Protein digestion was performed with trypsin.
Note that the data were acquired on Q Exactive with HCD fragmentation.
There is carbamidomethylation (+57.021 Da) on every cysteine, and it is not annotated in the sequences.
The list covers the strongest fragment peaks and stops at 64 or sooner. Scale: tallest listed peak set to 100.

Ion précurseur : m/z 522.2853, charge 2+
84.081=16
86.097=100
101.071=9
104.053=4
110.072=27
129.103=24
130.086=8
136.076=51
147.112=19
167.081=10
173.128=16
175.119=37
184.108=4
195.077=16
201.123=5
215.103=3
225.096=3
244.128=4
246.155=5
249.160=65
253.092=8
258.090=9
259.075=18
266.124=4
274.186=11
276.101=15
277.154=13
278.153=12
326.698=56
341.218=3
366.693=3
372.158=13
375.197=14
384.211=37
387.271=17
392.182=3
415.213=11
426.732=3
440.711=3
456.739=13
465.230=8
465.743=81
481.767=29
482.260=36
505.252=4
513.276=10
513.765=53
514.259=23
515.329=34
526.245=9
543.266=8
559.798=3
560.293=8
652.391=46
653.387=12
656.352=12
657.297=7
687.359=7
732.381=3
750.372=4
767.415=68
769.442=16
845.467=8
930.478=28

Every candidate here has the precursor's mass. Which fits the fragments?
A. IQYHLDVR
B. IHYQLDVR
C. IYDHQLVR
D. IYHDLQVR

C = IYDHQLVR. How many b and y ions does each candidate match? 4 for A, 4 for B, 13 for C and 8 for D.

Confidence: near certain, 99%
Explained peaks: 86.097 imm L/I | 465.743 y7(2+) | 767.415 y6 | 249.160 a2 | 326.698 y5(2+) | 136.076 imm Y | 652.391 y5 | 384.211 y6(2+) | 175.119 y1 | 515.329 y4 | 930.478 y7 | 110.072 imm H | 387.271 y3 | 277.154 b2 | 456.739 y7-H2O(2+) | 274.186 y2 | 513.276 prec-H2O(2+) | 101.071 imm Q | 253.092 internal DH | 657.297 b5 | 266.124 internal HQ | 392.182 b3 | 341.218 internal QLV | 225.096 internal DH-CO